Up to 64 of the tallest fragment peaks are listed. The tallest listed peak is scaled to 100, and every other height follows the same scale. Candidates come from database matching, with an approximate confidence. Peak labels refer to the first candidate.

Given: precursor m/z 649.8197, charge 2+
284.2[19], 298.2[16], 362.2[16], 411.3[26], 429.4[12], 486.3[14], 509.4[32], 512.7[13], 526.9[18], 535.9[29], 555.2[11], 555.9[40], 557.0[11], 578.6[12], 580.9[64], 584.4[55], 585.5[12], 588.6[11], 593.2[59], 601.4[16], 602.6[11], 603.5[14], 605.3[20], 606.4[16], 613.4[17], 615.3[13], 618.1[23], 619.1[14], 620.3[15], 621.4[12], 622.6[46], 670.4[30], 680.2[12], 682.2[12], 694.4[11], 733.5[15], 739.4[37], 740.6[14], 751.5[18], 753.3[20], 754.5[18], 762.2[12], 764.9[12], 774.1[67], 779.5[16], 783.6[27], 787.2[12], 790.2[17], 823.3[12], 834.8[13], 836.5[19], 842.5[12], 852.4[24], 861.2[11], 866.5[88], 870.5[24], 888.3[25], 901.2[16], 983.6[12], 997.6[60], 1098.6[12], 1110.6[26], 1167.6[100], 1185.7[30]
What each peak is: 362.2 = y3 | 509.4 = y4 | 622.6 = y5 | 751.5 = y6 | 866.5 = y7 | 997.6 = y8 | 1110.6 = y9 | 555.9 = y9^2 | 733.5 = y6-18
Top hit: STLMDT[Formyl]LFNTK
ID confidence: fairly high
Other possibilities: none
Modifications: formylation on T6
Elemental formula: C56H91N13O20S
Monoisotopic mass: 1297.6224 Da
Precursor mass error: +1.9 ppm
Bonds covered: 7 of 10
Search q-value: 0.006
Residues whose order the peaks leave open: S1-T2, N9-K11

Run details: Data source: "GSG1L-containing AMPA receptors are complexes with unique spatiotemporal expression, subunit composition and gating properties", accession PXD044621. The sample comes from Rattus norvegicus. The study characterises AMPA receptor complexes containing the auxiliary subunit GSG1L in rat brain. GSG1L-containing complexes were affinity purified from solubilized brain membranes of wild-type rats with three anti-GSG1L antibodies, with GSG1L knockout brain as negative control, and co-purified proteins were quantified by LC-MS/MS. Recorded for this sample: material: brain membranes; extract: affinity purified protein complexes, in-gel tryptic digest. Proteins were digested with trypsin. The experiment used LTQ Orbitrap Elite as its mass spectrometer. Expect fragment mass errors of up to 0.5 m/z.